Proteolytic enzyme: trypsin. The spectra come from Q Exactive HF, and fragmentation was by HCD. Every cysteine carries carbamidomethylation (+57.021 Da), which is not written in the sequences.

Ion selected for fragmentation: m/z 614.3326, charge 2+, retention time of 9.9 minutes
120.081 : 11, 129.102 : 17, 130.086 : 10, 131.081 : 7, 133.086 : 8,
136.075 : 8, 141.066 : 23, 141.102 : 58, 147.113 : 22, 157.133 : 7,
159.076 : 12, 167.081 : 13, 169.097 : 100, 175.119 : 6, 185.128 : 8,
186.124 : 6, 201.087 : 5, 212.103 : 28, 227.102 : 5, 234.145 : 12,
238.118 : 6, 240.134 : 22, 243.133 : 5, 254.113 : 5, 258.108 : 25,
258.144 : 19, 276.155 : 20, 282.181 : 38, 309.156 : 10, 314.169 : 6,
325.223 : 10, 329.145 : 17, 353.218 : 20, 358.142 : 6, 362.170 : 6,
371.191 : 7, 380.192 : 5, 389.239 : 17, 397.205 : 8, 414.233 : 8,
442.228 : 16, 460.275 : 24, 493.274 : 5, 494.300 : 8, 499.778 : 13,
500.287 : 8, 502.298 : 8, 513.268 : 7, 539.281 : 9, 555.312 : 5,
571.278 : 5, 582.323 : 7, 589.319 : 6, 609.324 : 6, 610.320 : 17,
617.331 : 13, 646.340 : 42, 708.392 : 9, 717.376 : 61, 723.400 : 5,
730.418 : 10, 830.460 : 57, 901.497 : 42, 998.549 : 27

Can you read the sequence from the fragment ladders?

A precursor at m/z 614.3326 with charge 2+ means a neutral mass of 1226.651 Da.

y ions in order from the C-terminus, measured from water plus a proton (19.018):
y1 147.113: +128.095 = K
y2 276.155: +129.042 = E
y3 389.239: +113.084 = L/I
y4 460.275: +71.036 = A
y5 589.319: +129.044 = E
y6 646.340: +57.021 = G
y7 717.376: +71.036 = A
y8 830.460: +113.084 = L/I
y9 901.497: +71.037 = A
y10 998.549: +97.052 = P
From the final y ion to the full peptide (MH+): 229.11 = a gap, perhaps Q + T

b ladder from the N-terminus, baseline proton = 1.007:
b2 159.076: +158.069 = a gap, perhaps A + S, or G + T
b? 582.323: +423.247 = unidentified residues

The complement of y 998.549 lies 71.04 from b 159.076: A

Partial sequence: {158.069}APALAGEALEK. Each L may be isoleucine.

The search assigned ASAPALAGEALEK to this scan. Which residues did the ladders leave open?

The gap of 158.069 is AS, calculated 158.069.
The peptide's calculated mass is 1226.651 Da.

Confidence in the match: near certain, 99%
Peak labels: y1-H2O (129.102); y1-NH3 (130.086); a2 (131.081); b2-H2O (141.066); internal-AP-CO (141.102); y1 (147.113); internal-AL-CO (157.133); b2 (159.076); internal-AP (169.097); internal-AL (185.128); internal-EA (201.087); b3-H2O (212.103); internal-APA (240.134); internal-LE (243.133); internal-AGE (258.108); y2-H2O (258.144); y2 (276.155); internal-PAL (282.181); b4-H2O (309.156); internal-EAL (314.169); internal-AGEA (329.145); internal-APAL (353.218); internal-LAGE (371.191); b5-H2O (380.192); y3 (389.239); y4 (460.275); b6-H2O (493.274); y10++ (499.778); internal-PALAGE (539.281); b7 (582.323); y5 (589.319); y6 (646.340); y7 (717.376); y8 (830.460); y9 (901.497); y10 (998.549)